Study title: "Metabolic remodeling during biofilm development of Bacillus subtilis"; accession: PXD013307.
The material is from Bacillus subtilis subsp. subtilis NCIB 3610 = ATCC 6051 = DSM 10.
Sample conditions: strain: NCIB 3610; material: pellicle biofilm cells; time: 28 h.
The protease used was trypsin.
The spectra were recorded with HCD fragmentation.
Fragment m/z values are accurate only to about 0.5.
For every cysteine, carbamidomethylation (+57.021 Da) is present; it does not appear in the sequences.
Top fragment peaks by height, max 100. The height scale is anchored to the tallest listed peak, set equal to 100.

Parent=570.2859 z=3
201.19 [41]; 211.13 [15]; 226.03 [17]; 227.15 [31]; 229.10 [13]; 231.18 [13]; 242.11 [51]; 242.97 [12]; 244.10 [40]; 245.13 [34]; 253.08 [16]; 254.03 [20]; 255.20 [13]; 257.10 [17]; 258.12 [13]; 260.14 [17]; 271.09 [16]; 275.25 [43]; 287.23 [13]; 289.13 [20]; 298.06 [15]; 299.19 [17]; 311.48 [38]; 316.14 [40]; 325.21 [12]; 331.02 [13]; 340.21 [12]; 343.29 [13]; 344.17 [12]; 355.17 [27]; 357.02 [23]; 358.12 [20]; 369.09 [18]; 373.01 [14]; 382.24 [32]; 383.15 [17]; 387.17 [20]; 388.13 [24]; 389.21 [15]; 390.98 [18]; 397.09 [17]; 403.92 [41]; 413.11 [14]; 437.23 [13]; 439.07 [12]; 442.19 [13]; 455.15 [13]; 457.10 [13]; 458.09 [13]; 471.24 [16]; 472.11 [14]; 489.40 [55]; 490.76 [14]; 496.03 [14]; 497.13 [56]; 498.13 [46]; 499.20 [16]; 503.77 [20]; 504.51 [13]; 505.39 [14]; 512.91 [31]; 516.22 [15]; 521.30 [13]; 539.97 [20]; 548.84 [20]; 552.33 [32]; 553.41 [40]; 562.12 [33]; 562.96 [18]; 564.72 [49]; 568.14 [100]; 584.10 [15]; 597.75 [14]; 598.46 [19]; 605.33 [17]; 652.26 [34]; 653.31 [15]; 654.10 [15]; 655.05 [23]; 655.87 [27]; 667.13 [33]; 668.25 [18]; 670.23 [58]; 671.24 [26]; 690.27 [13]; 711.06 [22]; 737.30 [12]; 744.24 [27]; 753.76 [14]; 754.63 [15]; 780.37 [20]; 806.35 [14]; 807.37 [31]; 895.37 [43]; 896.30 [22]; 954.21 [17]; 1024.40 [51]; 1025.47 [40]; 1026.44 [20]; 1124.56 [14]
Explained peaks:
275.25 → y(2)
388.13 → y(3)
489.40 → y(4)
652.26 → y(5)
780.37 → y(6)
895.37 → y(7)
1024.40 → y(8)
512.91 → y(8)^2+
562.12 → y(9)^2+
597.75 → y(10)^2+
271.09 → b(3)
343.29 → b(7)^2+
257.10 → y(2)-H2O
471.24 → y(4)-H2O
253.08 → b(3)-H2O
254.03 → b(3)-NH3
497.13 → b(5)-H2O
568.14 → b(6)-H2O
653.31 → y(5) isotope
896.30 → y(7) isotope
1025.47 → y(8) isotope
Putative IDs:
1. QAAEDAVEDQYTLKK: 0.99
Molecular formula: C73H117N19O28; Monoisotopic mass: 1707.8315 Da; Matched intensity: 29%; Backbone bonds with an ion: 10 of 14; Protein: Cyclic-di-AMP phosphodiesterase PgpH (pgpH, P46344); Taxon: Bacillus subtilis; Precursor neutral mass: 1707.836 Da